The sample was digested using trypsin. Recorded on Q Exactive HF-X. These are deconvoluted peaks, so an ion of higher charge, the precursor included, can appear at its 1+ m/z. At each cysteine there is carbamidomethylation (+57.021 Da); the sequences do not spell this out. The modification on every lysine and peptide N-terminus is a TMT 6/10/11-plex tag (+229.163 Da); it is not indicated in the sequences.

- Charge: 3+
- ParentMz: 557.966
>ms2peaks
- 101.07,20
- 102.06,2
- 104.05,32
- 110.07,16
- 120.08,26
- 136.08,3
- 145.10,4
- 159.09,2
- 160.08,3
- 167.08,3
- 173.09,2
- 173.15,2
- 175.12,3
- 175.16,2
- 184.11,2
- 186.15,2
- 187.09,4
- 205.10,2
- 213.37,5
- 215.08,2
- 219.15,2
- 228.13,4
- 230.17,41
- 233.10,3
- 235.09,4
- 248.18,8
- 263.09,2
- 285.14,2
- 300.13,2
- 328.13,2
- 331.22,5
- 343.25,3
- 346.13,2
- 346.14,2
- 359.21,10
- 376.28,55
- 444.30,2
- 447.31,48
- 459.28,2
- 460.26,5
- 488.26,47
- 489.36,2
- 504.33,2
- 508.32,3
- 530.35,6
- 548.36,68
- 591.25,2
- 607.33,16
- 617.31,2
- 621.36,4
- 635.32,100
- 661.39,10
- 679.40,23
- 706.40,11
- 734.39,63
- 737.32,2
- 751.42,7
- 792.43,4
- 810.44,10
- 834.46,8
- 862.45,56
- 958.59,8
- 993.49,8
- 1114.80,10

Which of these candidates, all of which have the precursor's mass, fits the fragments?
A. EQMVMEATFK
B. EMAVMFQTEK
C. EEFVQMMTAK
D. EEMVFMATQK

Option: C; peptide: EEFVQMMTAK.

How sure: near certain, 99%
Peaks accounted for: 101.07: imm(Q), 102.06: imm(E), 104.05: imm(M), 120.08: imm(F), 145.10: int TA-28, 173.09: int TA, 205.10: int MT-28, 215.08: int MT-18, 228.13: int VQ, 230.17: tag ion, 233.10: int MT, 235.09: int MM-28, 263.09: int MM, 331.22: a1, 359.21: b1, 376.28: y1, 447.31: y2, 460.26: a2, 488.26: b2, 530.35: y3-18, 548.36: y3, 607.33: a3, 617.31: b3-18, 635.32: b3, 661.39: y4-18, 679.40: y4, 706.40: a4, 734.39: b4, 792.43: y5-18, 810.44: y5, 834.46: a5, 862.45: b5, 993.49: b6